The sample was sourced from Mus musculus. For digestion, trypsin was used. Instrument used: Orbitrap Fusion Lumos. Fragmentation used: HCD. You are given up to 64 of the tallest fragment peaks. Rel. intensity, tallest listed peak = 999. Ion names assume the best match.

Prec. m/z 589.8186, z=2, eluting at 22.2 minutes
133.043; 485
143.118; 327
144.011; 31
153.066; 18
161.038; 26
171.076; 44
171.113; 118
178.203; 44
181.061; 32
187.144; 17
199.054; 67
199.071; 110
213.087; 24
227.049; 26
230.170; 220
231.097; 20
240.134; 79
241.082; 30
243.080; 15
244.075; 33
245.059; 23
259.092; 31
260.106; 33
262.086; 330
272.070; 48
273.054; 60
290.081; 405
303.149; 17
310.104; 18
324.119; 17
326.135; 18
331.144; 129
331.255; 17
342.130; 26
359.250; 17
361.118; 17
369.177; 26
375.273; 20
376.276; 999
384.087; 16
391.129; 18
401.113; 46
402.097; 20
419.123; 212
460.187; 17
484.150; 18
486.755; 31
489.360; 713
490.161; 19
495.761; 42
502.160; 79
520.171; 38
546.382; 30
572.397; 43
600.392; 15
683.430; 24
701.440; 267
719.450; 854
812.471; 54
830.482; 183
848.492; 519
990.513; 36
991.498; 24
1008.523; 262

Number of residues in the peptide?
8 residues long.

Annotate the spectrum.
376.28  y1 +K[TMT6plex]
489.36  y2 +L
719.45  y4 +ET
848.49  y5 +E
1008.52  y6 +C[Carbamidomethyl]
171.11  b2 +AV
331.14  b3 +C[Carbamidomethyl]
460.19  b4 +E
359.25  y1-NH3
572.40  y3-H2O
701.44  y4-H2O
830.48  y5-H2O
990.51  y6-H2O
991.50  y6-NH3
495.76  y6-H2O++
143.12  a2
303.15  a3
213.09  int(ET-H2O)
231.10  int(ET)
241.08  int(EE-H2O)
259.09  int(EE)
260.11  int(VC[Carbamidomethyl])
262.09  int(C[Carbamidomethyl]E-CO)
272.07  int(C[Carbamidomethyl]E-H2O)
290.08  int(C[Carbamidomethyl]E)
401.11  int(C[Carbamidomethyl]EE-H2O)
419.12  int(C[Carbamidomethyl]EE)
520.17  int(C[Carbamidomethyl]EET)
133.04  C(cam) immonium
230.17  tag ion

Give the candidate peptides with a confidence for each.
AVC[Carbamidomethyl]EETLK[TMT6plex] (confident)

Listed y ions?
y1, y2, y4, y5 and y6.

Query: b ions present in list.
b2, b3 and b4.